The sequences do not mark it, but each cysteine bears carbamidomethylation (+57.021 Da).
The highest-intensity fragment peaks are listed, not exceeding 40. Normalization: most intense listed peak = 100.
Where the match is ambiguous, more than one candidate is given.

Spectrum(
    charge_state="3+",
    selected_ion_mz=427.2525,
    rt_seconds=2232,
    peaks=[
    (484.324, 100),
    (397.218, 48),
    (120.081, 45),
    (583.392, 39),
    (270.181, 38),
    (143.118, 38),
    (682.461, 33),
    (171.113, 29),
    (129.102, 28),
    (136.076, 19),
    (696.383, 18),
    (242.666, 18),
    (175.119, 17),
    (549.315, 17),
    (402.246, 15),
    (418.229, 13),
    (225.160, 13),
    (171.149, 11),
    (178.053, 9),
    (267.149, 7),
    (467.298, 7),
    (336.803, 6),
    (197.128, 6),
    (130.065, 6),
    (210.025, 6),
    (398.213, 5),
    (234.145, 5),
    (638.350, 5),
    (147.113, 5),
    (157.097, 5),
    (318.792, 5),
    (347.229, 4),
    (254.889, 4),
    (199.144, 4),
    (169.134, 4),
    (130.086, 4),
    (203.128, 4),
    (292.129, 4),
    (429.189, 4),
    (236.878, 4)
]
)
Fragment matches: {"y1-H2O": 129.10, "y1-NH3": 130.09, "Imm-Y": 136.08, "y1": 147.11, "b2-NH3": 225.16, "y2": 234.15, "y3": 347.23, "y5": 638.35}
Plausible peptides:
1. KLTWLYQLSK | 90%
Formula: C62H98N14O15 | Calculated mass: 1278.7336 Da | Precursor mass error: +1.6 ppm | Intensity explained: 13% | Backbone bonds with an ion: 4 of 9 | From protein: Cullin-1 (CUL1, Q13616) | Protein's organism: Homo sapiens | Observed mass: 1278.736 Da

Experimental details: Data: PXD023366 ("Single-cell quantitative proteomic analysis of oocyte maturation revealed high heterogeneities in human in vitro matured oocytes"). Sample origin: Homo sapiens. Experimental condition: material: oocyte (single cell); time: metaphase II; treatment: in vitro maturation. The peptides result from digestion with trypsin. Instrument: Q Exactive HF (fragmentation by HCD).